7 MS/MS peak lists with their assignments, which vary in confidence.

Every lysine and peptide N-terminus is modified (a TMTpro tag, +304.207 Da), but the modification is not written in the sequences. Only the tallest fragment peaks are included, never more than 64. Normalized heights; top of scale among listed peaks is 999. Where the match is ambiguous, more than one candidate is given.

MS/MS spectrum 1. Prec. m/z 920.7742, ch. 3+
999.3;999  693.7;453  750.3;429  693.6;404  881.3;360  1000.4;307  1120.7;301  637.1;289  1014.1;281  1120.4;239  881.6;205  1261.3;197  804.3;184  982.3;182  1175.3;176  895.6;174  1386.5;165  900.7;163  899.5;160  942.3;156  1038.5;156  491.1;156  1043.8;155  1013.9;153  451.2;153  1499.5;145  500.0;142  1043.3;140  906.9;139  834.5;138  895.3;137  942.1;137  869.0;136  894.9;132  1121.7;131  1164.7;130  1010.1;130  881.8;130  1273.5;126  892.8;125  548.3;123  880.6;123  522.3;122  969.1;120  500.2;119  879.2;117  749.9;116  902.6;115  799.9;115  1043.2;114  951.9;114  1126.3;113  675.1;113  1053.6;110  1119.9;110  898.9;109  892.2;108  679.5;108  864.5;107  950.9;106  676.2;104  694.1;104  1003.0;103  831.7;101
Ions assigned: 675.1 [y(5)+], 999.3 [y(8)+], 500.2 [y(8)++], 1261.3 [y(10)+], 548.3 [b(2)+], 1273.5 [b(8)+], 1386.5 [b(9)+], 693.7 [b(9)++], 1499.5 [b(10)+], 750.3 [b(10)++], 881.3 [b(12)++], 1043.2 [y(17)++ or b(15)++], 1000.4 [y(8)+ isotope]
Top candidate: DQQSAFYEILN[Deamidated]M[Oxidation]PNLNEEQR
Chance of being right: 40%

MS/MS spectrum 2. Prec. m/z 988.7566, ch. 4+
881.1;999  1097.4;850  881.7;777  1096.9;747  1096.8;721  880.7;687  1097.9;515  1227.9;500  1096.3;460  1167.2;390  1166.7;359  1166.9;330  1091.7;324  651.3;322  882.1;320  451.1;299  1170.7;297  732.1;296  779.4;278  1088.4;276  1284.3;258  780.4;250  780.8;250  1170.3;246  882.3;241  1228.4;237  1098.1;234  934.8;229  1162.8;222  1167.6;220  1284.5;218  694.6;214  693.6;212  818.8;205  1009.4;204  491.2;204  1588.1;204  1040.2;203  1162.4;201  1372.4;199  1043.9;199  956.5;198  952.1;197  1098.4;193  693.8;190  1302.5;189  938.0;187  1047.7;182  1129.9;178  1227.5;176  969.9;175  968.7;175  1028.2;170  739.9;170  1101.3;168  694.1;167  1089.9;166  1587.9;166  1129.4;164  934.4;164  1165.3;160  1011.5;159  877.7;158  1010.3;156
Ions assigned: 451.1 [y(1)+], 651.3 [y(3)+], 779.4 [y(4)+], 934.4 [y(13)++], 1096.9 [y(16)++], 1170.3 [y(17)++], 1227.5 [y(18)++], 881.1 [b(12)++]
Top candidate: DQQSAFYEILNM[Oxidation]PNLNEEQRN[Deamidated]GFIQSLK
Chance of being right: 20%
Lower-ranked matches: DQQSAFYEILNM[Oxidation]PNLNEEQRNGFIQ[Deamidated]SLK (20%); DQQSAFYEILN[Deamidated]M[Oxidation]PNLNEEQRNGFIQSLK (5%)

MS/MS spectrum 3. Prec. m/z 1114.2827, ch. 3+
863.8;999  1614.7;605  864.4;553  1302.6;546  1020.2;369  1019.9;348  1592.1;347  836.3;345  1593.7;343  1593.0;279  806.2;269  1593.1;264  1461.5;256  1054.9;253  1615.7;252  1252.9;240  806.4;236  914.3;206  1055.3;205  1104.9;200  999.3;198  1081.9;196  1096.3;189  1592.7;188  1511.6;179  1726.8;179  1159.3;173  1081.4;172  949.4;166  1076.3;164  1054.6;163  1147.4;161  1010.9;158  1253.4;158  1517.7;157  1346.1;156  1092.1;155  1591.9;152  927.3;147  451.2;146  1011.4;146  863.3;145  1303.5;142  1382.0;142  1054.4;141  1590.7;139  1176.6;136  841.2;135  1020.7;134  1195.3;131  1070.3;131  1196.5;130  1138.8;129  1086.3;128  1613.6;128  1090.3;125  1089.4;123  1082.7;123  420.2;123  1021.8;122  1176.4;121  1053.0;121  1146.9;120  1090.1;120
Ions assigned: 451.2 [y(1)+], 836.3 [y(5)+], 949.4 [y(6)+], 1302.6 [y(10)+], 1517.7 [y(12)+], 1614.7 [y(13)+], 1461.5 [y(22)++], 864.4 [b(5)+], 806.4 [b(9)++], 1726.8 [b(10)+], 863.8 [b(10)++], 1020.2 [b(13)++], 1054.9 [b(14)++], 1090.3 [b(15)++], 1147.4 [b(16)++], 1252.9 [b(18)++], 1346.1 [b(20)++], 1382.0 [b(21)++], 1593.7 [b(9)-H2O+], 1303.5 [y(10)+ isotope], 1615.7 [y(13)+ isotope]
Top candidate: NGFIQSLKDDPSQS[Dehydrated]ANVLGEAQK
Chance of being right: 70%
Lower-ranked matches: NGFIQSLKDDPS[Dehydrated]QSANVLGEAQK (20%)

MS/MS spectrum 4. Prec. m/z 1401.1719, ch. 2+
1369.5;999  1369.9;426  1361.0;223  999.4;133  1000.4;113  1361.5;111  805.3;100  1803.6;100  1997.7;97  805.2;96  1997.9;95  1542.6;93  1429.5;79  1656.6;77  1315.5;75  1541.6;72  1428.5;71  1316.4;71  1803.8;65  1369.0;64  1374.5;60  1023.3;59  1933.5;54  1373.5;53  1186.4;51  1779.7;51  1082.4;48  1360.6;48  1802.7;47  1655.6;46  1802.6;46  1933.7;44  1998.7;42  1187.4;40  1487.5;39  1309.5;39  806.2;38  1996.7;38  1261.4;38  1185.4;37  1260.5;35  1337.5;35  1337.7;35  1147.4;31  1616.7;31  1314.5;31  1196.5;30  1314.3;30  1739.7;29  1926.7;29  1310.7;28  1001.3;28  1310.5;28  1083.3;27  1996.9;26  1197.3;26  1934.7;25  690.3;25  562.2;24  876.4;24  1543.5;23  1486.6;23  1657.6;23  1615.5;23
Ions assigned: 999.4 [y(8)+], 1260.5 [y(10)+], 1373.5 [y(11)+], 1486.6 [y(12)+], 1615.5 [y(13)+], 562.2 [b(2)+], 690.3 [b(3)+], 805.3 [b(4)+], 876.4 [b(5)+], 1023.3 [b(6)+], 1186.4 [b(7)+], 1315.5 [b(8)+], 1428.5 [b(9)+], 1541.6 [b(10)+], 1655.6 [b(11)+], 1802.7 [b(12)+], 806.2 [b(4)+ isotope], 1187.4 [b(7)+ isotope], 1316.4 [b(8)+ isotope], 1429.5 [b(9)+ isotope]
Top candidate: EQQN[Deamidated]AFYEILNM[Oxidation]PNLNEEQR
Chance of being right: 80%
Lower-ranked matches: EQQ[Deamidated]NAFYEILNM[Oxidation]PNLNEEQR (5%)

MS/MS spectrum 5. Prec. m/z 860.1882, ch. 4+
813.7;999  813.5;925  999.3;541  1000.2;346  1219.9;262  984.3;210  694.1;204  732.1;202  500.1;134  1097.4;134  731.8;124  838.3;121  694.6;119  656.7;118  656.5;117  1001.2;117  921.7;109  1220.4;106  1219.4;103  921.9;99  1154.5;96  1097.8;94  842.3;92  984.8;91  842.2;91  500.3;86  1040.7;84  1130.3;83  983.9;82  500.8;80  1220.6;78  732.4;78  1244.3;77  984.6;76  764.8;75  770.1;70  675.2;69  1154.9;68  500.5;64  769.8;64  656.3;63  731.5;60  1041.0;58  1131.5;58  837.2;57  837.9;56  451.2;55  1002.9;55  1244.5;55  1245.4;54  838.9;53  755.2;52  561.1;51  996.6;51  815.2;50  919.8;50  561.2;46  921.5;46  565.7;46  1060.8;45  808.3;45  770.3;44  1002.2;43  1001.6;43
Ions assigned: 561.2 [y(4)+], 675.2 [y(5)+], 999.3 [y(8)+], 1244.5 [y(10)+], 500.1 [b(3)++], 984.3 [b(11)++], 1041.0 [b(12)++], 1097.4 [b(13)++], 770.3 [y(6)-H2O+], 1220.4 [b(15)++ or y(20)++], 1000.2 [y(8)+ isotope], 1245.4 [y(10)+ isotope]
Top candidate: FNKDQQ[Deamidated]SAFYEILNMPNLNEEQR
Chance of being right: 40%
Lower-ranked matches: FNKDQ[Deamidated]QSAFYEILNMPNLNEEQR (40%); FN[Deamidated]KDQQSAFYEILNMPNLNEEQR (10%)

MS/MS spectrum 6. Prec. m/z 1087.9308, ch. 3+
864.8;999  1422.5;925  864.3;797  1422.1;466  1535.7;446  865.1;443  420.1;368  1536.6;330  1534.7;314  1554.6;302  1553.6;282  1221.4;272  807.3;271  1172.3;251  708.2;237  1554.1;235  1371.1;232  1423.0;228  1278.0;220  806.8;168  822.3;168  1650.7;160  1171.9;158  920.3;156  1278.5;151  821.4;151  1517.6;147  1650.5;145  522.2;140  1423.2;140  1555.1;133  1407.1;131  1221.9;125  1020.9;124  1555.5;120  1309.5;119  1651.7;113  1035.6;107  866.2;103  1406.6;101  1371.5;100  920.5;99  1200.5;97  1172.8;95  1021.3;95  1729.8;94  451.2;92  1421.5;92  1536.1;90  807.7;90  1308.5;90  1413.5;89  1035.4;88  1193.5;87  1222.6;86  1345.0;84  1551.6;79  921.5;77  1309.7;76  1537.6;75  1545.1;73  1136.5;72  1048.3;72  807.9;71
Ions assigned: 451.2 [y(1)+], 522.2 [y(2)+], 708.2 [y(4)+], 821.4 [y(5)+], 920.3 [y(6)+], 1534.7 [y(12)+], 1422.1 [y(21)++], 420.1 [b(1)+], 806.8 [b(9)++], 864.8 [b(10)++], 1020.9 [b(13)++], 1171.9 [b(16)++], 1221.4 [b(17)++], 1278.0 [b(18)++], 1371.1 [b(20)++], 1406.6 [b(21)++], 1517.6 [y(12)-NH3+], 1048.3 [b(7)-NH3+]
Top candidate: N[Deamidated]GFIQSLKDDPSQSTNVLGEAK
Chance of being right: 55%
Lower-ranked matches: NGFIQSLKDDPSQSTN[Deamidated]VLGEAK (20%); NGFIQ[Deamidated]SLKDDPSQSTNVLGEAK (5%)

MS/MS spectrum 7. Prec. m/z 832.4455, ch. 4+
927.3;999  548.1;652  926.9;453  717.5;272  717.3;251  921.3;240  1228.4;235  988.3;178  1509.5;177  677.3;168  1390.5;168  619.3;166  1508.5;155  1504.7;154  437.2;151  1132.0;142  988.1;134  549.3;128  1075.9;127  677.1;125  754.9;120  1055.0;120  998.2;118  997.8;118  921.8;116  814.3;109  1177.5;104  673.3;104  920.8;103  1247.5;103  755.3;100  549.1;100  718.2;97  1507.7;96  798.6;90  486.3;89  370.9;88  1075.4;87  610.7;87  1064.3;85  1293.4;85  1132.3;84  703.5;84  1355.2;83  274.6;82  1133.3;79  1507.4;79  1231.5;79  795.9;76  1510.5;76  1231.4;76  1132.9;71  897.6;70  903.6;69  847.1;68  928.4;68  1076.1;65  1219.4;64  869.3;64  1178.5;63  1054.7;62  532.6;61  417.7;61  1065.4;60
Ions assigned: 548.1 [y(2)+], 274.6 [y(2)++], 619.3 [y(3)+], 417.7 [y(5)++], 1177.5 [y(8)+], 998.2 [y(13)++], 1055.0 [y(14)++], 703.5 [y(14)+++], 798.6 [y(17)+++], 1219.4 [b(9)+], 795.9 [b(13)++], 1075.9 [b(15)++], 1132.0 [b(16)++], 1247.5 [b(18)++], 1390.5 [b(21)++], 549.1 [y(2)+ isotope], 1178.5 [y(8)+ isotope]
Top candidate: DDPSQSAN[Deamidated]VLGEAQKLN[Deamidated]DSQAPK
Chance of being right: 35%
Lower-ranked matches: DDPSQ[Deamidated]SANVLGEAQKLN[Deamidated]DSQAPK (15%); DDPSQSAN[Deamidated]VLGEAQKLNDSQ[Deamidated]APK (5%)

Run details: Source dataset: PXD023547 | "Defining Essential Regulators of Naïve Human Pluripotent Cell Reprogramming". Sample: Homo sapiens. Sample details: material: pluripotent stem cell chromatin; extract: anti-PCGF3+5 chromatin immunoprecipitation (RIME). Protease: trypsin. For these measurements the instrument was Orbitrap Fusion Lumos and fragmentation was done by CID. Fragments were measured at unit resolution, so match them within 0.5 m/z.